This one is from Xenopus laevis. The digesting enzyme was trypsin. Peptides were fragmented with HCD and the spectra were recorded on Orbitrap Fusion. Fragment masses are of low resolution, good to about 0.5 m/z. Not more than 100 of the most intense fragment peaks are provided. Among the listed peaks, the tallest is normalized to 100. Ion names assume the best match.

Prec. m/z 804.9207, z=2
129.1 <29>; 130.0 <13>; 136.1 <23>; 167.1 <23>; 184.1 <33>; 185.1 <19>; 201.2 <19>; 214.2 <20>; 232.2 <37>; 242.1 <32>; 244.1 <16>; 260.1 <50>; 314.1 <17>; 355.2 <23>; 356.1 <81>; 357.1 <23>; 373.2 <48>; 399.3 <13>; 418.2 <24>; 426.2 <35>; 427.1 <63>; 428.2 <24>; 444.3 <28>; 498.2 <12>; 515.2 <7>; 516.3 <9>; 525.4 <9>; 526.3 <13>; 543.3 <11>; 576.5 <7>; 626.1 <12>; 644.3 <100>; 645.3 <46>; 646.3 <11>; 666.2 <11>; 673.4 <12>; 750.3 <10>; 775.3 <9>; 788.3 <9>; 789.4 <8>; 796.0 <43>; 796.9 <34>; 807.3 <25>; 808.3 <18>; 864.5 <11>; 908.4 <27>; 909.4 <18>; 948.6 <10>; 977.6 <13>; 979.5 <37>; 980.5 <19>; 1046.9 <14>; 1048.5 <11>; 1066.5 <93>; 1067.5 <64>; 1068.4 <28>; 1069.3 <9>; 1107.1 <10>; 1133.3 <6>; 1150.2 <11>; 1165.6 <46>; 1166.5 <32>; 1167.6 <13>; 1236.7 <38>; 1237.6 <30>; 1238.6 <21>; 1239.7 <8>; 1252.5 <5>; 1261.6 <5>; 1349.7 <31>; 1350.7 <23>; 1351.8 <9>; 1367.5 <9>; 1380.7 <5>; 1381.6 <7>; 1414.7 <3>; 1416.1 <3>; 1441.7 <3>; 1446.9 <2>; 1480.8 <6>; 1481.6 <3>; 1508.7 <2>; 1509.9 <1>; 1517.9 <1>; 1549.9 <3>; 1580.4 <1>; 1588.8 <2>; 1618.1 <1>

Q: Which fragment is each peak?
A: y4+ (418.2) | y6+ +PE (644.3) | y7+ +Y (807.3) | y8+ +T (908.4) | y9+ +A (979.5) | y10+ +S (1066.5) | y11+ +V (1165.6) | y12+ +A (1236.7) | y13+ +L (1349.7) | y14+ +M (1480.8) | b2+ +QM (260.1) | b3+ +L (373.2) | b4+ +A (444.3) | b5+ +V (543.3) | y1-H2O+ (129.1) | y10-H2O+ (1048.5) | b2-H2O+ (242.1) | b3-H2O+ (355.2) | b3-NH3+ (356.1) | b4-H2O+ (426.2) | b4-NH3+ (427.1) | b5-NH3+ (526.3) | b12-NH3+ (1261.6) | a2+ (232.2) | a5+ (515.2) | prec-H2O++ (796.0) | Imm-Y (136.1) | b3-NH3+ iso1 (357.1) | b4-NH3+ iso1 (428.2) | y6+ iso1 (645.3) | y8+ iso1 (909.4) | y9+ iso1 (980.5) | y10+ iso1 (1067.5) | y11+ iso1 (1166.5) | y12+ iso1 (1237.6) | y13+ iso1 (1350.7)

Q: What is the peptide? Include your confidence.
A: QMLAVSATYPESLAK
Probability: 99%

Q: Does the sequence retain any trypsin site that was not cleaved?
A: It has none.

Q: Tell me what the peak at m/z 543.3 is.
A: That peak, m/z 543.3, is b5+: the first 5 residues (QMLAV), charge 1+.